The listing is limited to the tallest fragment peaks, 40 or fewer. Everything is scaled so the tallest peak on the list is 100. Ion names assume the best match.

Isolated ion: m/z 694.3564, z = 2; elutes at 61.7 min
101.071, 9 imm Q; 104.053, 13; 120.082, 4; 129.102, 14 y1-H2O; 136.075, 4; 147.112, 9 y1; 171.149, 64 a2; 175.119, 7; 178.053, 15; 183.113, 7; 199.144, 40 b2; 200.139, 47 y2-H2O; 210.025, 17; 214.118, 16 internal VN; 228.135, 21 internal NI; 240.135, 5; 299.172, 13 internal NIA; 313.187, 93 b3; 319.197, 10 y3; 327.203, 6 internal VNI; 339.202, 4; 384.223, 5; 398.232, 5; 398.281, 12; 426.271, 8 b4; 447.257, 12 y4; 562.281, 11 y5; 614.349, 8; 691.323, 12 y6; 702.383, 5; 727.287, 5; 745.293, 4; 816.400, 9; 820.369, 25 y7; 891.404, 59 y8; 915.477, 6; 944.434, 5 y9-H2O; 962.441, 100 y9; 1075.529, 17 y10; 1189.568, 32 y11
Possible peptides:
1) VVNIAAEEDQTAK, 99%
Modifications: none
Molecular formula: C58H98N16O23
Theoretical neutral mass: 1386.6991 Da
Precursor error: -0.6 ppm
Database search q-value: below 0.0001
Measured neutral mass: 1386.698 Da
Residues whose order the peaks leave open: T11-A12

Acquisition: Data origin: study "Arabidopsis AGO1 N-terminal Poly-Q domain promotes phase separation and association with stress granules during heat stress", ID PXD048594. The origin of the sample is Arabidopsis thaliana. Conditions of this sample: material: seedlings, GFP immunoprecipitate. Enzyme used for proteolysis: trypsin. Analysis was carried out on Q Exactive Plus.